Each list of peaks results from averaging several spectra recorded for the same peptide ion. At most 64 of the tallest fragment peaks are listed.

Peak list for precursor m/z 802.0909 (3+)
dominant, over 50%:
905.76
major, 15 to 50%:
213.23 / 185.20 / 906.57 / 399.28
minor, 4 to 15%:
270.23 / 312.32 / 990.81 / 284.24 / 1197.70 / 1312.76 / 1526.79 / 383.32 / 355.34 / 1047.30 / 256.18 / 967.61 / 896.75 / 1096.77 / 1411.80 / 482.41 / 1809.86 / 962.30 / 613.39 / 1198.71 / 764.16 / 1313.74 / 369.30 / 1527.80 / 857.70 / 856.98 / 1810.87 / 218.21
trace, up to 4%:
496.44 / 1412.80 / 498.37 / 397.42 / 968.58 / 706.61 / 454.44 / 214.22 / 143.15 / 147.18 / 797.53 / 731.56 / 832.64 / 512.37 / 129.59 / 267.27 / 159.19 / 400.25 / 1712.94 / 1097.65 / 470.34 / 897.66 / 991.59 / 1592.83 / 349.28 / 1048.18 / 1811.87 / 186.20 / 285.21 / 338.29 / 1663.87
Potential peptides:
1) LVVLGIPWDVDTEGLREYMAK (99%)
Mods: none | Chemical formula: C110H174N26O32S | Backbone bonds with an ion: 16 of 20 | Stretches of unproven order: L1-V2, T12-E13, G14-L15, R16-E17
Fragment ions: 147.18 y1, 159.19 W immonium, 185.20 a2, 213.23 b2, 218.21 y2, 284.24 a3, 312.32 b3, 349.28 y3, 397.42 a4, 399.28 y6²⁺, 454.44 a5, 482.41 b5, 512.37 y4, 706.61 y12²⁺, 764.16 y13²⁺, 797.53 y6, 856.98 y14²⁺, 905.76 y15²⁺, 962.30 y16²⁺, 967.61 y8, 968.58 y8+i, 990.81 y17²⁺, 1047.30 y18²⁺, 1197.70 y10, 1198.71 y10+i, 1312.76 y11, 1313.74 y11+i, 1411.80 y12, 1412.80 y12+i, 1526.79 y13, 1527.80 y13+i, 1712.94 y14, 1809.86 y15, 1810.87 y15+i

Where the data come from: Species sampled: Zea mays. Ions fragmented via HCD. Expect fragment mass errors of up to 0.5 m/z.